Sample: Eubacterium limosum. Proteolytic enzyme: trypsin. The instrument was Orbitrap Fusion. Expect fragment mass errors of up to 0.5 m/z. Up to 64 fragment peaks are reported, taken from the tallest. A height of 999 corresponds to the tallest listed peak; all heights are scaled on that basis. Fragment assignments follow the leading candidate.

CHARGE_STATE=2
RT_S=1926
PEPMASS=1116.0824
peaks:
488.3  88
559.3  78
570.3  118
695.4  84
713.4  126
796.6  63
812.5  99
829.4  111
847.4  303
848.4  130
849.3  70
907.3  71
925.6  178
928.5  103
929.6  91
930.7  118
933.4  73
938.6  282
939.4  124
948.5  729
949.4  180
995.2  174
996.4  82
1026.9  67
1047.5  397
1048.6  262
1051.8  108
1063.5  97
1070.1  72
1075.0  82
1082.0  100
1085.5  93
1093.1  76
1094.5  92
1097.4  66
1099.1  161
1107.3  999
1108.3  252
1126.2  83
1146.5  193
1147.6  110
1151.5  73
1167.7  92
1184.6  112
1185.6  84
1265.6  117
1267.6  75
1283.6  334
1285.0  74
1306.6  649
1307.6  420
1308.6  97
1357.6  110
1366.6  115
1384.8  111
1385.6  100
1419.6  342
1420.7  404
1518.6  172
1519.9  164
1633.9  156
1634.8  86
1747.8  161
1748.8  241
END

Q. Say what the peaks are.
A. 1107.3 is parent-H2O^2, 948.5 is y10, 1306.6 is y13, 1307.6 is y13 M+1, 1047.5 is y11, 1419.6 is y14, 1283.6 is b11, 847.4 is y9, 938.6 is y18^2, 1048.6 is y11 M+1, 1146.5 is y12, 949.4 is y10 M+1, 925.6 is b8, 995.2 is y19^2, 1518.6 is y15, 1747.8 is y17, 1633.9 is y16, 848.4 is y9 M+1, 713.4 is b6, 570.3 is a5, 1265.6 is b11-H2O, 1184.6 is b10, 829.4 is y9-H2O, 1384.8 is b12, 1147.6 is y12 M+1, 1385.6 is b12 M+1, 812.5 is b7, 1085.5 is b9, 1167.7 is b10-NH3, 488.3 is y5, 1634.8 is y16 M+1, 1185.6 is b10 M+1, 695.4 is b6-H2O, 559.3 is y6

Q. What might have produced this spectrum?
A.
#1 ELIKNDVIC[Carbamidomethyl]VVTGC[Carbamidomethyl]AAQAAAK (0.99)

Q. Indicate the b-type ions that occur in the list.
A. b6, b7, b8, b9, b10, b11 and b12.

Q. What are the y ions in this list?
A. y5, y6, y9, y10, y11, y12, y13, y14, y15, y16, y17, y18 and y19.

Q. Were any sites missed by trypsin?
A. The enzyme failed to cut after K4, giving a count of 1.

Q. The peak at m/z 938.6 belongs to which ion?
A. m/z 938.6 is identified as y18^2, representing the last 18 residues (KNDVICVVTGCAAQAAAK), charge 2+.